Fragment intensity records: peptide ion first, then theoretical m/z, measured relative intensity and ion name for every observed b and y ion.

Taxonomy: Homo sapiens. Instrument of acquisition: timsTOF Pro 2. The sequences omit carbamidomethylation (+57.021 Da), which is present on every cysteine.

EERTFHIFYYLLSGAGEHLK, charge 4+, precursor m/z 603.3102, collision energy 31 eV
260.197 <469> <y2>
292.164 <532> <y5++>
327.682 <483> <y6++>
356.193 <1230> <y7++>
397.256 <1460> <y3>
399.709 <1894> <y8++>
400.688 <3022> <b6++>
415.194 <913> <b3>
456.251 <605> <y9++>
457.230 <3950> <b7++>
516.241 <644> <b4>
526.298 <986> <y4>
530.764 <7470> <b8++>
583.320 <3276> <y5>
594.325 <669> <y11++>
612.296 <8002> <b9++>
654.357 <1968> <y6>
663.310 <547> <b5>
693.828 <9501> <b10++>
711.378 <5439> <y7>
749.390 <449> <y13++>
750.370 <2392> <b11++>
798.410 <9999> <y8>
800.369 <2495> <b6>
805.932 <596> <y14++>
806.912 <469> <b12++>
850.428 <439> <b13++>
878.938 <674> <b14++>
911.495 <1758> <y9>
913.453 <1103> <b7>
914.457 <859> <b15++>
942.968 <254> <b16++>
1007.489 <391> <b17++>
1024.579 <767> <y10>
1060.521 <478> <b8>
1187.642 <156> <y11>
1223.584 <547> <b9>
1350.705 <293> <y12>
1386.648 <303> <b10>
1499.732 <283> <b11>

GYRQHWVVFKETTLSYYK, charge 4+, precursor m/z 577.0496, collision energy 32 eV
310.176 <2386> <y2>
321.659 <5908> <b5++>
414.699 <3598> <b6++>
464.233 <4621> <b7++>
473.239 <2273> <y3>
505.252 <1326> <b4>
513.767 <6059> <b8++>
560.271 <3598> <y4>
566.798 <2424> <y9++>
587.301 <5263> <b9++>
640.332 <2273> <y10++>
642.311 <9999> <b5>
673.356 <8407> <y5>
689.866 <2424> <y11++>
715.870 <2311> <b11++>
739.401 <3257> <y12++>
774.403 <3332> <y6>
828.390 <2348> <b6>
832.440 <871> <y13++>
875.451 <4885> <y7>
916.976 <1970> <b15++>
927.458 <4394> <b7>
998.507 <4658> <b16++>
1004.494 <4431> <y8>
1026.527 <2614> <b8>
1132.589 <3901> <y9>
1173.595 <3371> <b9>
1430.733 <795> <b11>

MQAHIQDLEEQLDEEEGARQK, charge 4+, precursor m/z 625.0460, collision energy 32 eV
344.690 <8676> <y6++>
412.690 <5976> <b7++>
431.272 <4074> <y3>
468.202 <5449> <b4>
469.232 <8202> <b8++>
473.733 <5449> <y8++>
502.310 <4392> <y4>
531.247 <8202> <y9++>
533.753 <9999> <b9++>
559.331 <6347> <y5>
581.286 <2434> <b5>
587.789 <9311> <y10++>
651.818 <6508> <y11++>
688.374 <4126> <y6>
709.345 <5131> <b6>
716.339 <7724> <y12++>
718.846 <4497> <b12++>
780.860 <6772> <y13++>
817.416 <7616> <y7>
824.372 <4973> <b7>
837.402 <1005> <y14++>
894.916 <5078> <y15++>
937.456 <5024> <b8>
946.459 <1269> <y8>
958.945 <8412> <y16++>
1015.487 <4919> <y17++>
1061.486 <5610> <y9>
1066.499 <3757> <b9>
1174.570 <3491> <y10>
1323.600 <1428> <b11>

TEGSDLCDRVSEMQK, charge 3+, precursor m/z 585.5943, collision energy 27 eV
231.098 <1636> <b2>
288.119 <1036> <b3>
375.151 <858> <b4>
406.212 <1296> <y3>
439.232 <1036> <y7++>
490.178 <903> <b5>
496.745 <563> <y8++>
535.254 <724> <y4>
567.248 <465> <b10++>
576.760 <1055> <y9++>
603.262 <1028> <b6>
633.302 <2163> <y10++>
675.286 <80> <b12++>
690.816 <911> <y11++>
734.332 <286> <y12++>
762.843 <9999> <y13++>
763.293 <751> <b7>
827.364 <1849> <y14++>
877.456 <965> <y7>
878.320 <447> <b8>
992.483 <804> <y8>
1152.514 <652> <y9>
1220.521 <465> <b11>

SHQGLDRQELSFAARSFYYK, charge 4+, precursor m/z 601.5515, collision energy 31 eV
225.098 <5000> <b2>
310.176 <5239> <y2>
582.791 <8490> <b10++>
620.308 <9364> <y4>
638.289 <2380> <b6>
699.842 <7460> <b12++>
863.441 <7382> <y6>
934.478 <4443> <y7>
965.980 <6747> <b17++>
1047.511 <6747> <b18++>
1239.616 <4919> <y10>
1352.700 <9999> <y11>

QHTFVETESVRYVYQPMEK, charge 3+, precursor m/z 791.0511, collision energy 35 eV
266.125 <8637> <b2>
504.249 <6440> <y4>
514.241 <7270> <b4>
607.305 <682> <y9++>
700.356 <8940> <y11++>
788.891 <5151> <b13++>
815.401 <1515> <y13++>
870.423 <6210> <b14++>
879.922 <9999> <y14++>
929.456 <7880> <y15++>
1002.990 <5454> <y16++>
1048.499 <2424> <b17++>
1053.514 <5683> <y17++>

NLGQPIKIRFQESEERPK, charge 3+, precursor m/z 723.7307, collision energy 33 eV
413.214 <7939> <b4>
529.309 <5624> <y4>
623.351 <9999> <b6>
648.383 <4624> <b11++>
745.384 <5873> <y6>
773.920 <6435> <y12++>
820.941 <5937> <b14++>
830.462 <6376> <y13++>
878.989 <6811> <y14++>
943.018 <6313> <y15++>
963.513 <3686> <b16++>
971.529 <3501> <y16++>
1028.071 <5937> <y17++>

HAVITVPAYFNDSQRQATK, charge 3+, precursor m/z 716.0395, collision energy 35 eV
308.172 <4602> <b3>
319.198 <3047> <y3>
421.256 <1650> <b4>
447.256 <2697> <y4>
522.303 <3967> <b5>
597.797 <4316> <y10++>
603.357 <6474> <y5>
621.372 <4126> <b6>
679.328 <4824> <y11++>
708.351 <2856> <b13++>
714.847 <3491> <y12++>
718.425 <952> <b7>
763.373 <4570> <y13++>
772.381 <2317> <b14++>
789.462 <793> <b8>
812.908 <4316> <y14++>
818.448 <1777> <y7>
863.431 <2666> <y15++>
919.973 <5112> <y16++>
933.475 <2666> <y8>
952.525 <2634> <b9>
969.508 <9999> <y17++>
1005.026 <2983> <y18++>
1047.518 <2031> <y9>
1194.586 <1618> <y10>
1357.650 <1809> <y11>
1525.739 <1745> <y13>